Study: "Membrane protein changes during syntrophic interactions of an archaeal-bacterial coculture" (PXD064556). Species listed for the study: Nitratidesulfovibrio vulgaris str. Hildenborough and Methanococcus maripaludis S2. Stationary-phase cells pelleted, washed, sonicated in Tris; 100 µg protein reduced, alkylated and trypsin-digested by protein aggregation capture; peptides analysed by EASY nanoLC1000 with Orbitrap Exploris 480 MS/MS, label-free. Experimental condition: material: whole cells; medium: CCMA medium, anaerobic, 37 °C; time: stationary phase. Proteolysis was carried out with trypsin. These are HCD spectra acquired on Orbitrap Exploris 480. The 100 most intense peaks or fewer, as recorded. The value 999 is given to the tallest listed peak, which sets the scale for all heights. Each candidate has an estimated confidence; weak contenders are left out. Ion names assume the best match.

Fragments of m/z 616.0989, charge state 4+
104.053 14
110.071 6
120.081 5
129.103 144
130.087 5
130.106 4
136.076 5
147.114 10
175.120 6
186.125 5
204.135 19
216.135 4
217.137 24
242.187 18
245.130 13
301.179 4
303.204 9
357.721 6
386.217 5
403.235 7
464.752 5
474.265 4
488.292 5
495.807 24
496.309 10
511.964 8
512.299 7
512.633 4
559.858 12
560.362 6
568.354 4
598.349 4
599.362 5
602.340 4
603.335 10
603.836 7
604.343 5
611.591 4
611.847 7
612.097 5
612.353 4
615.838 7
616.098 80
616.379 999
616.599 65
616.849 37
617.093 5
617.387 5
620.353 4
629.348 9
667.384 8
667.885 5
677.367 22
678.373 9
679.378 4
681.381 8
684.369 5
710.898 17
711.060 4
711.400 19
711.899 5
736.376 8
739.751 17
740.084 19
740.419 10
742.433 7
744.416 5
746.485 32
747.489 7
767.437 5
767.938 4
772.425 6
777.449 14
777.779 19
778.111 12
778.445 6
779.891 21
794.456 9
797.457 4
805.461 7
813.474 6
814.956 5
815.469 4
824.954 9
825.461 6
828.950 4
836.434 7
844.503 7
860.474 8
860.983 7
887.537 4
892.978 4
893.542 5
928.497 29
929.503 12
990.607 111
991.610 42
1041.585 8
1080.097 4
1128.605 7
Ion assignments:
147.114 → y1 +K
204.135 → y2 +G
303.204 → y3 +V
620.353 → y6 +SMV
677.367 → y7 +G
805.461 → y8 +K
403.235 → y8²⁺
488.292 → y10²⁺ +GI
603.335 → y12²⁺ +TE
667.384 → y13²⁺ +K
710.898 → y14²⁺ +S
474.265 → y14³⁺
767.437 → y15²⁺ +L
511.964 → y15³⁺
824.954 → y16²⁺ +D
860.474 → y17²⁺ +A
739.751 → y21³⁺
777.449 → y22³⁺ +I
245.130 → b2 +MI
629.348 → b5 +DRI
742.433 → b6 +L
813.474 → b7 +A
928.497 → b8 +D
464.752 → b8²⁺
1041.585 → b9 +L
1128.605 → b10 +S
772.425 → b14²⁺
828.950 → b15²⁺ +I
1080.097 → b20²⁺
129.103 → y1-H2O
130.087 → y1-NH3
186.125 → y2-H2O
602.340 → y6-H2O
217.137 → a2
611.591 → parent-H2O⁴⁺
611.847 → parent-NH3⁴⁺
616.098 → parent⁴⁺
104.053 → imm(M)
130.106 → y1-H2O M+1
512.299 → y15³⁺ M+1
512.633 → y15³⁺ M+2
603.836 → y12²⁺ M+1
604.343 → y12²⁺ M+2
612.097 → parent-NH3⁴⁺ M+1
612.353 → parent-NH3⁴⁺ M+2
667.885 → y13²⁺ M+1
678.373 → y7 M+1
679.378 → y7 M+2
711.400 → y14²⁺ M+1
711.899 → y14²⁺ M+2
740.084 → y21³⁺ M+1
740.419 → y21³⁺ M+2
767.938 → y15²⁺ M+1
777.779 → y22³⁺ M+1
778.111 → y22³⁺ M+2
778.445 → y22³⁺ M+3
825.461 → y16²⁺ M+1
860.983 → y17²⁺ M+1
929.503 → b8 M+1
Best candidate: MIDRILADLSKTEGIKGSMVVGK
Confidence: very high, 99%
Modifications: none; Formula: C106H189N29O33S2; Backbone bonds with an ion: 17 of 22; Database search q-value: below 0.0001; Protein match: Roadblock/LAMTOR2 domain-containing protein (MMP1714, Q6LWJ5)